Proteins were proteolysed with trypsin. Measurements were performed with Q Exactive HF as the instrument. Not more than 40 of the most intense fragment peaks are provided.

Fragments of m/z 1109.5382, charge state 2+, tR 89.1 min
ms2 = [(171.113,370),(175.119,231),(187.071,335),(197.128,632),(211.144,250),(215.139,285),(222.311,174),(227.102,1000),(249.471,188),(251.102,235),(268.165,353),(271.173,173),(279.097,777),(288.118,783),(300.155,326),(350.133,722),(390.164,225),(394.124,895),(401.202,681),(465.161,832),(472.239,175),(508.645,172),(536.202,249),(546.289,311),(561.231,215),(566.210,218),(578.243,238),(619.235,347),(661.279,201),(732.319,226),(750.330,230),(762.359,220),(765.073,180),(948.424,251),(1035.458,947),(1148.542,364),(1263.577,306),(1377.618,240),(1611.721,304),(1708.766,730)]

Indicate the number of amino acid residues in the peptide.
Length: 20 residues.

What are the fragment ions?
175.119 → y1
546.289 → y4
762.359 → y6
948.424 → y8
1035.458 → y9
1148.542 → y10
1263.577 → y11
1377.618 → y12
1611.721 → y14
1708.766 → y15
171.113 → b2
271.173 → y2-17
288.118 → GET internal
561.231 → PSFND internal

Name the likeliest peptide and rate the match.
GILPEPSFNDISGETDEELR
P(correct): 0.90

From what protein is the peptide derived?
Ribosomal RNA-processing protein 9 (RRP9, Q06506), residues 441 to 460.